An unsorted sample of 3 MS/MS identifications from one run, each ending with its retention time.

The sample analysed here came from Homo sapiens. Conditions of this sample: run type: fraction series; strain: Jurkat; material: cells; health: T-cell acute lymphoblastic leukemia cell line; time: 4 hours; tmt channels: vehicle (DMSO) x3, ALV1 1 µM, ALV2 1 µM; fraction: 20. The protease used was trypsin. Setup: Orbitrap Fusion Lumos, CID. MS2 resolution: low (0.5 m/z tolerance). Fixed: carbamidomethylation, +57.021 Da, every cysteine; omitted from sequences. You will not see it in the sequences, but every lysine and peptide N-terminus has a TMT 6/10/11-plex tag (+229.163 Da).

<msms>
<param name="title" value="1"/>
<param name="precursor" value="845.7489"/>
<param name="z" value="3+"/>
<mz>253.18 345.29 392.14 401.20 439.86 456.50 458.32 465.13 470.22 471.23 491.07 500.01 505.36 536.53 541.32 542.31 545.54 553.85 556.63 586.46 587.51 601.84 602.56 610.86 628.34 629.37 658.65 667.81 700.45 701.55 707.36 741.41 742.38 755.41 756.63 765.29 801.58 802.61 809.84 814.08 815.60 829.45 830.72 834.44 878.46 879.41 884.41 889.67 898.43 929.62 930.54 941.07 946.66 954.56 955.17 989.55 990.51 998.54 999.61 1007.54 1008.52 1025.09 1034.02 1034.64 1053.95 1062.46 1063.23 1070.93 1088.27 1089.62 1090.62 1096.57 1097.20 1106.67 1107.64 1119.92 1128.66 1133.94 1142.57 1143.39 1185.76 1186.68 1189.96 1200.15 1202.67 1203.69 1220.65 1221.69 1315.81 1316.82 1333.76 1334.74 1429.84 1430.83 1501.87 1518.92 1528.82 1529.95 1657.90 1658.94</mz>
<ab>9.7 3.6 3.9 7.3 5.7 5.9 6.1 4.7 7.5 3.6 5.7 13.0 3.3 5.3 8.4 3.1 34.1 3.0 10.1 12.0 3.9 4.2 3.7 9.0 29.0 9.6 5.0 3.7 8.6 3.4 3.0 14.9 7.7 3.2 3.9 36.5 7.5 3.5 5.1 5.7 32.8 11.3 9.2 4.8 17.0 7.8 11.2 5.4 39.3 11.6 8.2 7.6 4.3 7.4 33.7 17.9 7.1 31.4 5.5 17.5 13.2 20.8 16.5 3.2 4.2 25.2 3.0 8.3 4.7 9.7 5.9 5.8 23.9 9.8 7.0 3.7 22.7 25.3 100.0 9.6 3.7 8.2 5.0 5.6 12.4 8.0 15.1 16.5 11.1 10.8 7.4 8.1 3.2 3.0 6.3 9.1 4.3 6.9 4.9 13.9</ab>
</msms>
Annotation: y2 +PH at 253.18; y4 +GC at 470.22; y5 +A at 541.32; y6 +S at 628.34; y7 +L at 741.41; y8 +H at 878.46; y9 +E at 1007.54; y10 +V at 1106.67; y10²⁺ at 553.85; y11 +N at 1220.65; y11²⁺ at 610.86; y12 +L at 1333.76; b1 +D at 345.29; b2 +I at 458.32; b3 +Q at 586.46; b4 +N at 700.45; b5 +T at 801.58; b6 +Q at 929.62; b7 +C at 1089.62; b7²⁺ at 545.54; b8 +L at 1202.67; b9 +L at 1315.81; b10 +N at 1429.84; b11 +V at 1528.82; b11²⁺ at 765.29; b12 +E at 1657.90; b12²⁺ at 829.45; b13²⁺ +H at 898.43; b14²⁺ +L at 954.56; b16²⁺ +SA at 1034.02; b17²⁺ +G at 1062.46; y5 M+1 at 542.31; b3 M+1 at 587.51; y6 M+1 at 629.37; b4 M+1 at 701.55; y7 M+1 at 742.38; b5 M+1 at 802.61; y8 M+1 at 879.41; b6 M+1 at 930.54; y9 M+1 at 1008.52; b7 M+1 at 1090.62; y10 M+1 at 1107.64; b8 M+1 at 1203.69; b9 M+1 at 1316.82; b10 M+1 at 1430.83
Top hit: DIQNTQCLLNVEHLSAGCPH
Probability correct: 0.99
Other contenders: none close
RT: 116.6 min

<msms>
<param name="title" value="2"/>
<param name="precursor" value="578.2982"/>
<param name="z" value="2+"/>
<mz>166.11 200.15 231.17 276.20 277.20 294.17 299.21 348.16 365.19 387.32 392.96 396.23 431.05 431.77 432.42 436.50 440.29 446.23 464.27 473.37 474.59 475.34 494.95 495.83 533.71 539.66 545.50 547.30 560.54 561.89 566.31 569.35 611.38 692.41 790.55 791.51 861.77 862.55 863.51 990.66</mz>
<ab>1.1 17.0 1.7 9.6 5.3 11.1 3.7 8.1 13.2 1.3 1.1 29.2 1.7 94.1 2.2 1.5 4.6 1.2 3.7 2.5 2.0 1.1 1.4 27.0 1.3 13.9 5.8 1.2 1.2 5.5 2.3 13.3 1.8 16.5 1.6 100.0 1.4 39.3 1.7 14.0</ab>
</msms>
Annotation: y1 +F at 166.11; y2 +Q at 294.17; y3 +A at 365.19; y4 +V at 464.27; b3 +EGE at 545.50; b4 +F at 692.41; b5 +V at 791.51; b6 +A at 862.55; b7 +Q at 990.66; y2-H2O at 276.20; y3-NH3 at 348.16; p-H2O²⁺ at 569.35; b6 M+1 at 863.51
Top hit: EGEFVAQF
Probability correct: 0.99
Other contenders: none close
RT: 137.6 min

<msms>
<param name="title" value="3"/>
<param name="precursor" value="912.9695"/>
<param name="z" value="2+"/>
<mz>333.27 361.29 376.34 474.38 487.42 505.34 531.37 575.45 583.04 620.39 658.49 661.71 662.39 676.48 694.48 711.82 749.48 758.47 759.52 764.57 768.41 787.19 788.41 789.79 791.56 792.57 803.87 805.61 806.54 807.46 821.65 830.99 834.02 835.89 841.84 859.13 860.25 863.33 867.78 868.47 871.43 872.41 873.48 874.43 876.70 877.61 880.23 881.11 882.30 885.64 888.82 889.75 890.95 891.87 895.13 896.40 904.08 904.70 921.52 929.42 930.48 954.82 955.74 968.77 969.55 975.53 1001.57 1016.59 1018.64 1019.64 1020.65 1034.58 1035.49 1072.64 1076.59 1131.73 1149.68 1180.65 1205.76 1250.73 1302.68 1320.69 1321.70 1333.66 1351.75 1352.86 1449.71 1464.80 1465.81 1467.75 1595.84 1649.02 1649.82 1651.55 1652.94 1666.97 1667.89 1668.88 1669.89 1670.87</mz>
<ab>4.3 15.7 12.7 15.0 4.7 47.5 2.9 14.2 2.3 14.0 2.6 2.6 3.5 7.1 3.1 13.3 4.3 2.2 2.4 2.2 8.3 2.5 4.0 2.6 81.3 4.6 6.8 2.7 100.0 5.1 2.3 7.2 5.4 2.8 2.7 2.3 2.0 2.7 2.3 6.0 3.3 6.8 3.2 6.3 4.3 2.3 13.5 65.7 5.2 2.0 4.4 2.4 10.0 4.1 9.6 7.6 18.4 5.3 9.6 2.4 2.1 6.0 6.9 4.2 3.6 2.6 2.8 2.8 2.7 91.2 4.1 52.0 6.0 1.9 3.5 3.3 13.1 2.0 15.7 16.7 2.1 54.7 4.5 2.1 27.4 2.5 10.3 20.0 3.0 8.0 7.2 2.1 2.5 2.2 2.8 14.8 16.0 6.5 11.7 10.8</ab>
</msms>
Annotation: y1 +K at 376.34; y2 +E at 505.34; y3 +D at 620.39; y4 +E at 749.48; y5 +G at 806.54; y6 +D at 921.52; y7 +L at 1034.58; y8 +D at 1149.68; y9 +T at 1250.73; y10 +T at 1351.75; y11 +L at 1464.80; b1 +M at 361.29; b2 +L at 474.38; b3 +T at 575.45; b4 +T at 676.48; b5 +D at 791.56; b7 +LD at 1019.64; b8 +G at 1076.59; b9 +E at 1205.76; b10 +D at 1320.69; b11 +E at 1449.71; y2-H2O at 487.42; y5-H2O at 788.41; y7-H2O at 1016.59; y10-H2O at 1333.66; b4-H2O at 658.49; b7-H2O at 1001.57; b10-H2O at 1302.68; a1 at 333.27; p-H2O²⁺ at 904.08; b5 M+1 at 792.57; y5 M+1 at 807.46; b7 M+1 at 1020.65; y7 M+1 at 1035.49; b10 M+1 at 1321.70; y10 M+1 at 1352.86; y11 M+1 at 1465.81
Top hit: MLTTDLDGEDEK
Probability correct: 0.99
Other contenders: none close
RT: 99.5 min